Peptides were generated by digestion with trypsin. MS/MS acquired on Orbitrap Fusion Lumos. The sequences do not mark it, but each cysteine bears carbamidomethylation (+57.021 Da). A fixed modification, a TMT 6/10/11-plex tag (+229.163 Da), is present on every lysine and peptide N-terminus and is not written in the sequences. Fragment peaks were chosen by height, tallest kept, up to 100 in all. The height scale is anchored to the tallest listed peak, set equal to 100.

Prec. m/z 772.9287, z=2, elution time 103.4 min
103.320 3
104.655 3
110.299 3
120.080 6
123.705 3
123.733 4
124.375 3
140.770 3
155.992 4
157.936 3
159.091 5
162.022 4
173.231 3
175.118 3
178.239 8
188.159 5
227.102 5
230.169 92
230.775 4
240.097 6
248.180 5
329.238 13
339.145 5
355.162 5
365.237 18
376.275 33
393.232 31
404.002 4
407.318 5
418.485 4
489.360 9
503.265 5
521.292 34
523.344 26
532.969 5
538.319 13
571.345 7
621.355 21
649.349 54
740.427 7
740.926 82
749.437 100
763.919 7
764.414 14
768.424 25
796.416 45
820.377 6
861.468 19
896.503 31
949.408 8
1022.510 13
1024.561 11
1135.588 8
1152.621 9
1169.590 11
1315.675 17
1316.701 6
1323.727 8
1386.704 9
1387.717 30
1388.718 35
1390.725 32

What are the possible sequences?
YQQFPEFK (99%)

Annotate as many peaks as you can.
immonium F at 120.080, int PE at 227.102, whole tag at 230.169, a1 at 365.237, y1 at 376.275, b1 at 393.232, b2 at 521.292, y2 at 523.344, a3 at 621.355, b3 at 649.349, y4 at 749.437, prec-H2O++ at 763.919, prec-NH3++ at 764.414, a4 at 768.424, b4 at 796.416, y5 at 896.503, b6 at 1022.510, y6 at 1024.561, y7-NH3 at 1135.588, y7 at 1152.621